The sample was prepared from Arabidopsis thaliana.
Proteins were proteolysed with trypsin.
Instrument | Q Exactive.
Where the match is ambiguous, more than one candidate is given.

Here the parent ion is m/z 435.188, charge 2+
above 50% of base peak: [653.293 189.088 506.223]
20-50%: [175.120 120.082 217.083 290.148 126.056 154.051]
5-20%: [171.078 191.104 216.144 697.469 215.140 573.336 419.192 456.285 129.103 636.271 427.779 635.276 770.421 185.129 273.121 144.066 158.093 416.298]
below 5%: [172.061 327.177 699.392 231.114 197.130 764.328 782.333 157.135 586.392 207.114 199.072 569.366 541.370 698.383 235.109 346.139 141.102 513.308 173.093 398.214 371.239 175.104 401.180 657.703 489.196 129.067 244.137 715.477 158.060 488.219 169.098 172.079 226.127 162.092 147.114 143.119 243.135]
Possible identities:
* SEFSEDR (firm)
PTMs: none | Elemental formula: C35H52N10O16 | Calculated monoisotopic mass: 868.3563 Da | Matched intensity: 65% | Backbone bonds with an ion: 6 of 6 | Observed mass: 868.361 Da | Order not shown by the fragments: none
Ions assigned: 175.12 y1, 290.15 y2, 419.19 y3, 506.22 y4, 653.29 y5, 782.33 y6, 217.08 b2, 158.09 y1-NH3, 273.12 y2-NH3, 401.18 y3-H2O, 489.20 y4-NH3, 635.28 y5-H2O, 636.27 y5-NH3, 764.33 y6-H2O, 199.07 b2-H2O, 346.14 b3-H2O, 189.09 a2, 207.11 internal-FS-CO, 235.11 internal-FS, 120.08 F immonium